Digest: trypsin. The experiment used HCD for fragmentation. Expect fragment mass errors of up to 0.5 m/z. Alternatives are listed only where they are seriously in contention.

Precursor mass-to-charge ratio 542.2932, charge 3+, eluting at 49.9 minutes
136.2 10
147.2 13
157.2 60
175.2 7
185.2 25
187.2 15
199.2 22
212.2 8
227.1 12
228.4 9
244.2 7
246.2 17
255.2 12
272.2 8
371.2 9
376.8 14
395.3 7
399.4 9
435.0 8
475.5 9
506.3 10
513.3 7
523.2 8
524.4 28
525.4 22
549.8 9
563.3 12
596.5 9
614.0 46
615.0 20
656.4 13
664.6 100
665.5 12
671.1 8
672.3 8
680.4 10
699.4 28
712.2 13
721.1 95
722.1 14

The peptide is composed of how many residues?
It has 15 residues.

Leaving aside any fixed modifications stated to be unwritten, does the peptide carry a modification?
Modifications to report: none.

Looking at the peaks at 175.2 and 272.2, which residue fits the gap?
Gap of 97.0 observed, consistent with residue mass 97.1 for proline (P).

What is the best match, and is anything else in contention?
ALITTEEDRAPGVPR (prob. 99%)

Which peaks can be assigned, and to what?
175.2 y1, 272.2 y2, 371.2 y3, 596.5 y6, 376.8 y7++, 563.3 y10++, 614.0 y11++, 664.6 y12++, 721.1 y13++, 185.2 b2, 399.4 b4, 255.2 y2-NH3, 506.3 b9-H2O++, 157.2 a2 or y1-H2O